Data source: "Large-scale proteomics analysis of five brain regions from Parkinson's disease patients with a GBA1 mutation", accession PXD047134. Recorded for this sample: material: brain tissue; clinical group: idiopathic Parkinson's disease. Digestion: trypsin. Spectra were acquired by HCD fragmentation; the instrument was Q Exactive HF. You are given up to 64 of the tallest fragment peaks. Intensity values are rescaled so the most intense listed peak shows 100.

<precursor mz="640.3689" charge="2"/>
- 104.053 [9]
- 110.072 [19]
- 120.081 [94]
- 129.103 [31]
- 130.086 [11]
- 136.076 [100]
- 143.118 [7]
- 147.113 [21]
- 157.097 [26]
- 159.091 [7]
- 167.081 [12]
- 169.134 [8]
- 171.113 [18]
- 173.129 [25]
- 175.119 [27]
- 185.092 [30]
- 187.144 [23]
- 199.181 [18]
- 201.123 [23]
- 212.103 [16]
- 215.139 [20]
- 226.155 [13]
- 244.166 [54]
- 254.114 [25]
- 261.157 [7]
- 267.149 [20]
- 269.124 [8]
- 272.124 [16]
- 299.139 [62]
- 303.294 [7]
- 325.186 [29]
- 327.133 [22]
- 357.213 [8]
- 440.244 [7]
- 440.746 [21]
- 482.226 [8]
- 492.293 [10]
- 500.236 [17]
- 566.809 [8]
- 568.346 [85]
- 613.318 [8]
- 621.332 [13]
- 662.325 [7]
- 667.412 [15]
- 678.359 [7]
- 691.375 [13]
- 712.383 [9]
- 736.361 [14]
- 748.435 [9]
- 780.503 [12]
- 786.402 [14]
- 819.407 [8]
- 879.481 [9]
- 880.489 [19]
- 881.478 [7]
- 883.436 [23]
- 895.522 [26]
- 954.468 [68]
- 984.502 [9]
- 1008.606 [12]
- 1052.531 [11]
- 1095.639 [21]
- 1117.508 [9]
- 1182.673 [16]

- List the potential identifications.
  1. PSSLDLVPNLPK, probability 99%

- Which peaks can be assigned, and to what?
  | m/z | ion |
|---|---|
| 129.103 | y1-18 |
| 130.086 | y1-17 |
| 147.113 | y1 |
| 157.097 | a2 |
| 167.081 | b2-18 |
| 185.092 | b2 |
| 226.155 | y2-18 |
| 244.166 | y2 |
| 254.114 | b3-18 |
| 272.124 | b3 |
| 325.186 | internal PNL |
| 482.226 | b5-18 |
| 500.236 | b5 |
| 568.346 | y5 |
| 613.318 | b6 |
| 667.412 | y6 |
| 712.383 | b7 |
| 780.503 | y7 |
| 895.522 | y8 |
| 1008.606 | y9 |
| 1095.639 | y10 |
| 1182.673 | y11 |

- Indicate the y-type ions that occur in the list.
  y1, y2, y5, y6, y7, y8, y9, y10 and y11.

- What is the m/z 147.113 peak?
  Peak m/z 147.113 -> y1: the last residue (K), charge 1+.

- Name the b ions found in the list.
  b2, b3, b5, b6 and b7.

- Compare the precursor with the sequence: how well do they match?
  The calculated m/z equals 640.3665; accordingly, the error equals +3.8 ppm.